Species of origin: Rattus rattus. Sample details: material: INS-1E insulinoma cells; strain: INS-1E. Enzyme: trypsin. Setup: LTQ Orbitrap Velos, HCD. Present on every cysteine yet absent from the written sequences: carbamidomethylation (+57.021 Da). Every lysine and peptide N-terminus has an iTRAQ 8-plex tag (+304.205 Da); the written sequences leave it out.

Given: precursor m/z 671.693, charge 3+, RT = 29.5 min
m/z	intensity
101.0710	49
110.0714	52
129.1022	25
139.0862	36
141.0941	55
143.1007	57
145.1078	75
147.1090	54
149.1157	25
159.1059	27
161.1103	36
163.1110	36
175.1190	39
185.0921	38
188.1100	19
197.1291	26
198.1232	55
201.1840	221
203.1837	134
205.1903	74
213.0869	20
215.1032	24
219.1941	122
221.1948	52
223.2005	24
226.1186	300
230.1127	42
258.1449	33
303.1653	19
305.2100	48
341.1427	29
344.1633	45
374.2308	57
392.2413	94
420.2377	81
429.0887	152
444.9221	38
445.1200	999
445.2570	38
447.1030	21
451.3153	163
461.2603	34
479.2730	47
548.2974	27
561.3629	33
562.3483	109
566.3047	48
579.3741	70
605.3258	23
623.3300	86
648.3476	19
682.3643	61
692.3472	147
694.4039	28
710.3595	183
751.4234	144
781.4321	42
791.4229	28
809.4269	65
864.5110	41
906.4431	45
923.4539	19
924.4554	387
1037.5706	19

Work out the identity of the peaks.
y1 +K 451.32; y2 +Q 579.37; y3 +D 694.40; y4 +G 751.42; y5 +L 864.51; b1 +S 392.24; b2 +S 479.27; b3 +S 566.30; b4 +G 623.33; b5 +S 710.36; b6 +V 809.43; b7 +D 924.46; y2-18 561.36; y2-17 562.35; b2-18 461.26; b3-18 548.30; b4-18 605.33; b5-18 692.35; b6-18 791.42; b7-18 906.44; a5 682.36; a6 781.43; internal DPQ 341.14; imm(Q) 101.07; intact tag 305.21

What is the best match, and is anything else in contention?
SSSGSVDPQLGDQK
Certainty: near certain

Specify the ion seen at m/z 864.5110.
The identity of the m/z 864.5110 peak is y5: the last 5 residues (LGDQK), charge 1+.